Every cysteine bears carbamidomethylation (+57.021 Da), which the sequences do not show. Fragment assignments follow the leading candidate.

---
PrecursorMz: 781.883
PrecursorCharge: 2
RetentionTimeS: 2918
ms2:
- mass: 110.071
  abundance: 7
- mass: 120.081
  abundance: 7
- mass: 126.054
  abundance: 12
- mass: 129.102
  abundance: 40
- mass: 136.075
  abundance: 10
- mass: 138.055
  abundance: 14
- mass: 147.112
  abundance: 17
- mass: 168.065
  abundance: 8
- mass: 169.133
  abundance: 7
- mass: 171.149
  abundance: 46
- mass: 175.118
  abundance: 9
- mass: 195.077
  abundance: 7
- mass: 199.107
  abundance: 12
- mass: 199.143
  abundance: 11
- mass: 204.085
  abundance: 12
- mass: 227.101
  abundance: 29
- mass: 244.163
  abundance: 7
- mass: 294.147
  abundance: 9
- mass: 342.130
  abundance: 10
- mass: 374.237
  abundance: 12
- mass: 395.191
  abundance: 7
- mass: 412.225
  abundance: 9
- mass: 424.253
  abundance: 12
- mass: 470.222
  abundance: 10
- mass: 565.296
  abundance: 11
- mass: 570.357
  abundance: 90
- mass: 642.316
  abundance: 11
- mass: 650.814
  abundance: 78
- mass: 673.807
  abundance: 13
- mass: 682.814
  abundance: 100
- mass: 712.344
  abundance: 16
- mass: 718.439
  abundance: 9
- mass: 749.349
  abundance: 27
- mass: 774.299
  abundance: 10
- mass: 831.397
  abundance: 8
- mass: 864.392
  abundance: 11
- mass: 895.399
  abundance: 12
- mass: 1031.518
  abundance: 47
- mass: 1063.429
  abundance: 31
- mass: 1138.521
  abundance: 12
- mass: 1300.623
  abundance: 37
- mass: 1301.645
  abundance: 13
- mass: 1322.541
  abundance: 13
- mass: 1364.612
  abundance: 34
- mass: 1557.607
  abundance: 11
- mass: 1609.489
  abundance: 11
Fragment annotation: 147.11 y1+ +K; 294.15 y2+ +M[Oxidation]; 395.19 y3+ +T; 895.40 y7+; 1138.52 y9+ +DK; 1364.61 y11+ +PE; 682.81 y11++; 199.14 b2+ +VV; 129.10 y1-H2O+; 1300.62 y11-CH4SO+; 650.81 y11-CH4SO++; 673.81 y11-H2O++; 171.15 a2+; 342.13 int PED; 470.22 int PEDK; 712.34 int PEDKLE
Proposed peptide: VVPEDKLEEETM[Oxidation]K (0.99)
Chemical formula: C66H111N15O26S
Calculated monoisotopic mass: 1561.7545 Da
Bonds covered: 6 of 12
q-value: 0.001
Protein match: Enoyl-CoA hydratase domain-containing protein 3, mitochondrial (MEDL_43579, A0A8S3TPF0)
Order not shown by the fragments: P3-E4, D5-K6, L7-E10

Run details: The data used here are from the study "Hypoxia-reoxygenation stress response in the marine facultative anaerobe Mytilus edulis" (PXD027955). The specimen is from Mytilus edulis. enzyme=trypsin. Source instrument: Q Exactive.